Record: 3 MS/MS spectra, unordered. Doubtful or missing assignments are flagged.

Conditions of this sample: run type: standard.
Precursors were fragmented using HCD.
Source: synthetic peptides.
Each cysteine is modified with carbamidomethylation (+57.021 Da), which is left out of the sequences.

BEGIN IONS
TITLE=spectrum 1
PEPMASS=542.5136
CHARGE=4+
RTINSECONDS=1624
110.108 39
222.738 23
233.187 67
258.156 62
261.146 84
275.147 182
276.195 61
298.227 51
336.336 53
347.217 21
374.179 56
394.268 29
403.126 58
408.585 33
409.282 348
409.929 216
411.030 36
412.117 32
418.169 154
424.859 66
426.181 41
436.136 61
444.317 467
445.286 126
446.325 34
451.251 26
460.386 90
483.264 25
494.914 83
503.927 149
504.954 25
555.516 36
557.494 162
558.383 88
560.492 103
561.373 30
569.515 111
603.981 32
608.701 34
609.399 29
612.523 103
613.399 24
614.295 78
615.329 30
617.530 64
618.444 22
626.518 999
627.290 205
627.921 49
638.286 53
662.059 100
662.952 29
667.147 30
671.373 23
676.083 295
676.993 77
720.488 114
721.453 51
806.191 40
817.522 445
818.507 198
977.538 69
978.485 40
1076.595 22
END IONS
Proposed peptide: HHHAMPHASMNVPYIPAEK
Match confidence: toss-up
Marked peaks: nothing assigned

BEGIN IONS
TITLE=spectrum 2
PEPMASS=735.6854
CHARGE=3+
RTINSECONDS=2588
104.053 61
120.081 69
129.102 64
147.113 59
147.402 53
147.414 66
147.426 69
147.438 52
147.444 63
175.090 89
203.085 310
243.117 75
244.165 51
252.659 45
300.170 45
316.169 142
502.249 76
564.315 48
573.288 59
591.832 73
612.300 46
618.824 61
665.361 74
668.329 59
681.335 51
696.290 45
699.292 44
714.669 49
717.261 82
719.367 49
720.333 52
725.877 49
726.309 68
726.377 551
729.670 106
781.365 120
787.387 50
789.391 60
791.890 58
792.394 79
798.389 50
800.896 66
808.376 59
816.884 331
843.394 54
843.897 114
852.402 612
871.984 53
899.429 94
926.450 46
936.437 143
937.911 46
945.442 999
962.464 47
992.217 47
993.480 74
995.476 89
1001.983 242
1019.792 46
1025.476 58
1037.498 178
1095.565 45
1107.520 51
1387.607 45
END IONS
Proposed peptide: MAIWAATDHNVDNTTEIFR
Match confidence: near certain
Marked peaks: y4 (564.315); y5 (665.361); y8 (995.476); y13 2+ (781.365); y14 2+ (816.884); y15 2+ (852.402); y16 2+ (945.442); y17 2+ (1001.983); y17 3+ (668.329); y18 2+ (1037.498); b2 (203.085); b3 (316.169); b4 (502.249); b5 (573.288); y14-NH3 2+ (808.376); y15-H2O 2+ (843.394); y15-NH3 2+ (843.897); y16-H2O 2+ (936.437); y17-NH3 2+ (993.480); a2 (175.090); int(IW) (300.170); imm(M) (104.053); imm(F) (120.081)

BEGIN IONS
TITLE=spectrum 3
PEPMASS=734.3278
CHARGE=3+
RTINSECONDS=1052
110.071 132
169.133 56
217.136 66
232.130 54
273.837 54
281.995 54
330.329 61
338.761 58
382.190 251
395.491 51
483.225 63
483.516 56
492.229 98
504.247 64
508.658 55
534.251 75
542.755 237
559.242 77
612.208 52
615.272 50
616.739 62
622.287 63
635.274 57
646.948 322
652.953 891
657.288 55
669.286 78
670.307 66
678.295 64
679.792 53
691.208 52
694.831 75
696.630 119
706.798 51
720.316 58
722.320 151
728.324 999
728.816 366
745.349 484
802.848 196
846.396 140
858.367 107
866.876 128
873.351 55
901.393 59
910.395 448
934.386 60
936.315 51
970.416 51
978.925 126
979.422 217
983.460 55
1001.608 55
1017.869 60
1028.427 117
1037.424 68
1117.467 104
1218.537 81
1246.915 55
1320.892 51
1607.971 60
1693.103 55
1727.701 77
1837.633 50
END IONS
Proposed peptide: LMHSQGSFNDTHTPESNGNK
Match confidence: very likely
Marked peaks: y7 (745.349); y8 (846.396); y9 (983.460); y9 2+ (492.229); y10 2+ (542.755); y12 2+ (657.288); y15 2+ (802.848); y16 2+ (866.876); y17 2+ (910.395); y18 2+ (978.925); y18 3+ (652.953); y19 3+ (696.630); b3 (382.190); b10 (1117.467); b10 2+ (559.242); b11 (1218.537); b12 2+ (678.295); b13 2+ (728.816); y9-H2O 2+ (483.225); y13-NH3 2+ (722.320); y16-NH3 2+ (858.367); y17-H2O 2+ (901.393); y18-NH3 2+ (970.416); b12-H2O 2+ (669.286); a2 (217.136); p-H2O 3+ (728.324); imm(H) (110.071); y18 2+ isotope (979.422)